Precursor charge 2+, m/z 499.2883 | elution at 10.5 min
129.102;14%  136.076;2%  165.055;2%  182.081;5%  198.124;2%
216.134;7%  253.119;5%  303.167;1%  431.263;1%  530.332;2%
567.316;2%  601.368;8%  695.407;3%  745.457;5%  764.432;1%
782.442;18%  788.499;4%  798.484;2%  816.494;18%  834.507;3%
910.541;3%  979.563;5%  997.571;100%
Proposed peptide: SKSKKSVAY
Reliability: 0.99
Modified residues: none
Molecular formula: C44H76N12O14
Error: +1.7 ppm
Bond coverage: 6 of 8
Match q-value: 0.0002
Source protein: Protein virilizer homolog (VIRMA, Q69YN4)
Stretches of unproven order: K5-V7
Fragment annotation:
129.102;14%[none]  136.076;2%[immonium Y]  165.055;2%[none]  182.081;5%[y1]  198.124;2%[b2-H2O]
216.134;7%[b2]  253.119;5%[y2]  303.167;1%[b3]  431.263;1%[b4]  530.332;2%[none]
567.316;2%[y5]  601.368;8%[none]  695.407;3%[y6]  745.457;5%[b7]  764.432;1%[y7-H2O]
782.442;18%[y7]  788.499;4%[a8]  798.484;2%[b8-H2O]  816.494;18%[b8]  834.507;3%[none]
910.541;3%[y8]  979.563;5%[none]  997.571;100%[precursor]

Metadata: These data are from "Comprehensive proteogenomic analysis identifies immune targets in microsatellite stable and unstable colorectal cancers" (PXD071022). Taxon: Homo sapiens. Conditions of this sample: material: primary tumor tissue (colon); clinical group: colorectal adenocarcinoma; extract: HLA class I peptides (W6/32 immunoprecipitation). Undigested sample; no protease applied. MS instrument: Orbitrap Ascend.